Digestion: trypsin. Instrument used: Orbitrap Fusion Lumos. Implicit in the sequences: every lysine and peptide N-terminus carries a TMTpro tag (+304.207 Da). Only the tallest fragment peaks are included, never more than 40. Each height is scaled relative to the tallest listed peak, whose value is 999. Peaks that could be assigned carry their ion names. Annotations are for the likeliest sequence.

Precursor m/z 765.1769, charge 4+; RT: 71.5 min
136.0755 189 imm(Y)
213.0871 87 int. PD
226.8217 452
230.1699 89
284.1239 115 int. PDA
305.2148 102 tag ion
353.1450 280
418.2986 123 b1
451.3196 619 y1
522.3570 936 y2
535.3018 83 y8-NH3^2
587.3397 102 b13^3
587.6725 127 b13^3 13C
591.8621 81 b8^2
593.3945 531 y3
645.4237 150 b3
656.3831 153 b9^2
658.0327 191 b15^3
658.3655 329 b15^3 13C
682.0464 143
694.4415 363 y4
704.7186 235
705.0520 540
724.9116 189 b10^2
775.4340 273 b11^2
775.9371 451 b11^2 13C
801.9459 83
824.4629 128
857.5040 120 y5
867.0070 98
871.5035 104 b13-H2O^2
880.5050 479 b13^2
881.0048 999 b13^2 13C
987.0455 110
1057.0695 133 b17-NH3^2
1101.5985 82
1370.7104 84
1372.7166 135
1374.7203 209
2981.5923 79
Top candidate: IINITSVHEHTPLPDASAYTAAK
Chance of being right: 99%
Modified residues: only the fixed ones | Molecular formula: C125[13C]14H223N31[15N]4O41 | Explained intensity: 72% | Backbone bonds with an ion: 13 of 22 | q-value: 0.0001